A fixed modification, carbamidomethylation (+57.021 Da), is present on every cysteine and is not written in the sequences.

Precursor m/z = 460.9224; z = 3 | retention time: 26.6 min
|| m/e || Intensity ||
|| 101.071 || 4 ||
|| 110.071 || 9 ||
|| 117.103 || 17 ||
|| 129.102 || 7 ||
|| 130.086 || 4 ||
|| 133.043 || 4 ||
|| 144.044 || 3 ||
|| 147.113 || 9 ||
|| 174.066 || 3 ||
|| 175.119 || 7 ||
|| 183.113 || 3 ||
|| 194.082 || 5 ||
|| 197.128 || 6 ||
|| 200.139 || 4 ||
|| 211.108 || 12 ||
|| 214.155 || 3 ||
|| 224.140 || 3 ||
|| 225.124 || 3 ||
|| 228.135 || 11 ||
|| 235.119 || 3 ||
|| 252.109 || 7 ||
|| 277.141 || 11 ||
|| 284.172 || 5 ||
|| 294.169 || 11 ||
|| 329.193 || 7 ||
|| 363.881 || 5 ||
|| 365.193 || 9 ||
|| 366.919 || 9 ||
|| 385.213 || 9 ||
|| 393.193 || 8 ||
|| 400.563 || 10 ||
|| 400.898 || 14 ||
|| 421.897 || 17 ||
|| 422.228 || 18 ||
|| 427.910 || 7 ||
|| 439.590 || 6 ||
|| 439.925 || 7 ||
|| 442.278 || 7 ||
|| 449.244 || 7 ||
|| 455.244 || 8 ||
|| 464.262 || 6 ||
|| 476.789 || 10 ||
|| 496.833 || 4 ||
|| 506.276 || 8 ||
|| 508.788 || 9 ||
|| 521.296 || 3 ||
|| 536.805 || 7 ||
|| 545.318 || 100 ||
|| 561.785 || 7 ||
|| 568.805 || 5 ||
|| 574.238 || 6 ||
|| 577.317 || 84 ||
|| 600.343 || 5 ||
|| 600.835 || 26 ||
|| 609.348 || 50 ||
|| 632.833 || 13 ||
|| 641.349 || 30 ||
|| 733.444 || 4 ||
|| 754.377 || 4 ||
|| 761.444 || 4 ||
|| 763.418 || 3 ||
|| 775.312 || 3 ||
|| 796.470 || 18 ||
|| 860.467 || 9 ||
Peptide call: VQHRPSGLIM[Oxidation]AR
Assignment confidence: high, 99%
Modifications: oxidation on M10 | Mass error: -0.2 ppm | Share of listed intensity explained: 66% | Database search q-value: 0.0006 | Protein's organism: Homo sapiens | Stretches of unproven order: S6-L8, M10-A11
Ions assigned:
- 545.318: y10-CH4SO^2
- 577.317: y10^2
- 609.348: y11-CH4SO^2
- 641.349: y11^2
- 796.470: y8-CH4SO
- 422.228: y8-NH3^2
- 632.833: y11-NH3^2
- 211.108: b2-NH3
- 228.135: b2
- 476.789: y9-CH4SO^2
- 385.213: y10^3
- 365.193: b3
- 508.788: y9^2
- 860.467: y8
- 110.071: H immonium
- 455.244: prec-NH3^3
- 506.276: y4
- 393.193: y3
- 329.193: y3-CH4SO
- 175.119: y1
- 442.278: y4-CH4SO
- 439.925: prec-CH4SO^3 iso1
- 439.590: prec-CH4SO^3
- 600.343: b5-H2O
- 568.805: y10-NH3^2
- 200.139: a2
- 101.071: Q immonium
- 521.296: b4
- 763.418: y7

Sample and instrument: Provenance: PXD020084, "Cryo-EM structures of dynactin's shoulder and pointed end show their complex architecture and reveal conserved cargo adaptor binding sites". This one is from Homo sapiens. Sample details: run type: fraction series; material: purified dynactin complex from brain; treatment: BS3 crosslinking; dose: 1.5 mM BS3; time: 2 hours crosslinking at 4 °C; extract: strong cation exchange crosslink enrichment; fraction: SCX fractions 22-23. Digestion protease: trypsin. The instrument was Orbitrap Fusion Lumos.